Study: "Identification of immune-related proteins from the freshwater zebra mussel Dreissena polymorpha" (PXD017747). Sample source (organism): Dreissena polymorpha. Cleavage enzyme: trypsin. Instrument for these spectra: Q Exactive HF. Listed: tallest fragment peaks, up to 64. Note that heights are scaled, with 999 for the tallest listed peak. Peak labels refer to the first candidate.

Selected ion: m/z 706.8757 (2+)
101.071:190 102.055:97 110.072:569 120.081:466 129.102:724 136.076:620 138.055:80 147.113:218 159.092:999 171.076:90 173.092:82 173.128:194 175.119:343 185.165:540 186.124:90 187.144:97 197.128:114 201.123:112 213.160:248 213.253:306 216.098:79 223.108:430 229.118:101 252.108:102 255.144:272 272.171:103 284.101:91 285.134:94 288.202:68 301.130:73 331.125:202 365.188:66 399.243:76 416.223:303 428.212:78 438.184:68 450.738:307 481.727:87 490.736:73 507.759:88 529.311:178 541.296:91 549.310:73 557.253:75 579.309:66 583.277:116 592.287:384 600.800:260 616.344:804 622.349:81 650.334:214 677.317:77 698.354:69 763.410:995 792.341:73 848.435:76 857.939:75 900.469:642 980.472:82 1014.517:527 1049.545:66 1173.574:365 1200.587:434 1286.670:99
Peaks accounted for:
- y(1) +R, 175.119
- y(2) +P, 272.171
- y(4) +GS, 416.223
- y(5) +L, 529.311
- y(6) +S, 616.344
- y(7) +F, 763.410
- y(8) +H, 900.469
- y(8)++, 450.738
- y(9) +N, 1014.517
- y(9)++, 507.759
- y(10) +W, 1200.587
- y(10)++, 600.800
- b(2) +LV, 213.160
- b(3) +W, 399.243
- b(5) +NH, 650.334
- y(2)-NH3, 255.144
- y(10)-NH3++, 592.287
- a(2), 185.165
- a(5), 622.349
- precursor-NH3++, 698.354
- internal-SL-CO, 173.128
- internal-SL, 201.123
- internal-NH, 252.108
- internal-HF, 285.134
- internal-WN, 301.130
- immonium H, 110.072
- immonium F, 120.081
- immonium W, 159.092
Hits:
1) LVWNHFSLGSPR (very high, 99%)
Intensity explained: 64% | Backbone bonds with an ion: 9 of 11 | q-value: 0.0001 | Precursor neutral mass: 1411.737 Da